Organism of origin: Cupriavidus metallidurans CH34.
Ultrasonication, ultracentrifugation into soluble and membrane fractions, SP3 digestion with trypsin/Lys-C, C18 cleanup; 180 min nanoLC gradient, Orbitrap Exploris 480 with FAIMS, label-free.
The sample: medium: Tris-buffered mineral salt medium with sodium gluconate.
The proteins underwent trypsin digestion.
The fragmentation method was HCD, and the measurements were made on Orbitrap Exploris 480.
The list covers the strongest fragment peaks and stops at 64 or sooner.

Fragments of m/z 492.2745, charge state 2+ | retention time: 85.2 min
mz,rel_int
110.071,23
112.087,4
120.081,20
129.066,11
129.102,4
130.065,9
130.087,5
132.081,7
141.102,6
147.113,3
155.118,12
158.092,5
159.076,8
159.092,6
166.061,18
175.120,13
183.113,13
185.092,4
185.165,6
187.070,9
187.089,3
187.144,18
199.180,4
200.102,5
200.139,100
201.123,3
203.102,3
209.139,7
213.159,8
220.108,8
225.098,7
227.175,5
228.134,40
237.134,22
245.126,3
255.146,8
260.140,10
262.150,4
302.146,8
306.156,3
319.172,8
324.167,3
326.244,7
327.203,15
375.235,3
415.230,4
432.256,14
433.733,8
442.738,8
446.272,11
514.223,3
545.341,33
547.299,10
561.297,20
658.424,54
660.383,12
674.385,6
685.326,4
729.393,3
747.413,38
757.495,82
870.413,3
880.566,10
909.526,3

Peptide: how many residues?
Residue count: 9.

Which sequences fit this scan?
VHSIGFAPR, secure

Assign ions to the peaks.
imm H	110.071
imm R-NH3	112.087
imm F	120.081
y(1)-NH3	158.092
y(1)	175.120
a(2)	209.139
b(2)	237.134
y(2)-NH3	255.146
b(3)-H2O	306.156
b(3)	324.167
y(8)-H2O++	433.733
y(8)++	442.738
y(5)	547.299
y(6)	660.383
y(7)	747.413

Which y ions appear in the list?
y1, y5, y6, y7 and y8.

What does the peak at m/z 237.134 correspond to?
At m/z 237.134: b(2), corresponding to the first 2 residues (VH), charge 1+.

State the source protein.
Enoyl-[acyl-carrier-protein] reductase [NADH] (fabI, Q1LLF0), residues 89 to 97.

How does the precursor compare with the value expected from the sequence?
Theoretical m/z 492.2747; mass error -0.4 ppm.